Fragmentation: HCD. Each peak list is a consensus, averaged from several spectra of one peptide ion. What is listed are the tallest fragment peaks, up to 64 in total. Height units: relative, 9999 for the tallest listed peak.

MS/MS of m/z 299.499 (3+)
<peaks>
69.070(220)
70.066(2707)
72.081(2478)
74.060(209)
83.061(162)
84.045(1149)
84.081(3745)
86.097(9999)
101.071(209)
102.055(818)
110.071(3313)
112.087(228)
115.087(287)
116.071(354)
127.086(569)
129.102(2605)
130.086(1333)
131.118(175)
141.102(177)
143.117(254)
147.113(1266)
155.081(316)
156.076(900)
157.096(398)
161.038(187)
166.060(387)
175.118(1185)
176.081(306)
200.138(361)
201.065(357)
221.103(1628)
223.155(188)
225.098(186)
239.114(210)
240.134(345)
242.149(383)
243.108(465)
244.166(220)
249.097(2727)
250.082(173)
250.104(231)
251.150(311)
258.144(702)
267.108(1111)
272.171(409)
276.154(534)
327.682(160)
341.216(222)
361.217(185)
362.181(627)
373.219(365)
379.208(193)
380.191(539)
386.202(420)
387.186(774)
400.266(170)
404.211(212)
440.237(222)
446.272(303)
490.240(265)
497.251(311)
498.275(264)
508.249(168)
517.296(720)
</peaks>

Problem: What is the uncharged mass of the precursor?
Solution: M = (m/z − 1.00728) × 3 = 895.475 Da.

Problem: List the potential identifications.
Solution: LEHLQEK, probability 0.99

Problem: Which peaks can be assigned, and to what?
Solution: {"86.097": "immonium L/I", "84.081": "immonium K-NH3", "110.071": "immonium H", "129.102": "y_1-H2O", "130.086": "y_1-NH3", "147.113": "y_1", "84.045": "immonium E-H2O", "102.055": "immonium E", "387.186": "y_3-NH3", "517.296": "y_4", "258.144": "y_2-H2O", "362.181": "b_3-H2O", "380.191": "b_3", "276.154": "y_2", "386.202": "y_3-H2O", "404.211": "y_3", "101.071": "immonium Q", "74.060": "y_1 2+", "379.208": "internal HLQ", "508.249": "internal EHLQ", "327.682": "y_5 2+"}

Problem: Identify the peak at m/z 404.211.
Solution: m/z 404.211 is due to y_3, that is, the last 3 residues (QEK), charge 1+.

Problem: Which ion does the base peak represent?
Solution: The m/z 86.097 peak is immonium L/I, meaning the immonium ion of leucine or isoleucine.

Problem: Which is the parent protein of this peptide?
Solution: Sarcolemmal membrane-associated protein (Slmap, Q3URD3), residues 381 to 387.